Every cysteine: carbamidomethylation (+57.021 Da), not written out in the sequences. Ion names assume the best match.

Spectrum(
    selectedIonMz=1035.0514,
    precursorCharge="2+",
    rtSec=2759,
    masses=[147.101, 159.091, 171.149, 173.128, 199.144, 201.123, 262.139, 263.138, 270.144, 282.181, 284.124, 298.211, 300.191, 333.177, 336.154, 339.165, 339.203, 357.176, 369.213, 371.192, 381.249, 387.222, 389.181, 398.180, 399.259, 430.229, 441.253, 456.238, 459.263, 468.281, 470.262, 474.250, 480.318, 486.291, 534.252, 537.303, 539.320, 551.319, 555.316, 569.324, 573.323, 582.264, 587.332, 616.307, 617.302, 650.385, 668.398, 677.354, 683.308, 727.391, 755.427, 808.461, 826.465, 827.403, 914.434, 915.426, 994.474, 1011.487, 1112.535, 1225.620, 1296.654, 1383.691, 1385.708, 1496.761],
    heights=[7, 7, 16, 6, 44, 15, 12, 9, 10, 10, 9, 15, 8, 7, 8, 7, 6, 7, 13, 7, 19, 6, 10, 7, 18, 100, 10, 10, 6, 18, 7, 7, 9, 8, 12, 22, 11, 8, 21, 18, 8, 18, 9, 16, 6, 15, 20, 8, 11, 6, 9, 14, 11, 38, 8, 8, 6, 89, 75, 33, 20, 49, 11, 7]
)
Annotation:
262.139  y2 +DK
333.177  y3 +A
430.229  y4 +P
616.307  y5 +W
827.403  y7 +PN
914.434  y8 +S
1011.487  y9 +P
1112.535  y10 +T
1225.620  y11 +I
1296.654  y12 +A
1383.691  y13 +S
1496.761  y14 +I
199.144  b2 +VV
298.211  b3 +V
399.259  b4 +T
486.291  b5 +S
573.323  b6 +S
381.249  b4-H2O
468.281  b5-H2O
555.316  b6-H2O
668.398  b7-H2O
755.427  b8-H2O
826.465  b9-H2O
171.149  a2
173.128  internal-VT-CO
201.123  internal-VT
282.181  internal-VVT-H2O
284.124  internal-PAD
300.191  internal-VVT
387.222  internal-VVTS
398.180  internal-PNW
582.264  internal-PSPNW
159.091  imm. W
Putative peptide: VVVTSSISAITPSPNWPADK
Posterior probability: 99%
Formula: C93H149N23O30 | Calculated monoisotopic mass: 2068.0841 Da | Error: +2.0 ppm | Bond coverage: 16 of 19 | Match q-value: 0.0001

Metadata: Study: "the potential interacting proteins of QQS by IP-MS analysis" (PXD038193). Organism: Arabidopsis thaliana. Sample conditions: material: anthers; time: flower stage 12-15; genotype: QQS overexpression (35S:QQS-GFP); extract: anti-GFP immunoprecipitation. Peptides were generated by digestion with trypsin. Setup: LTQ, HCD.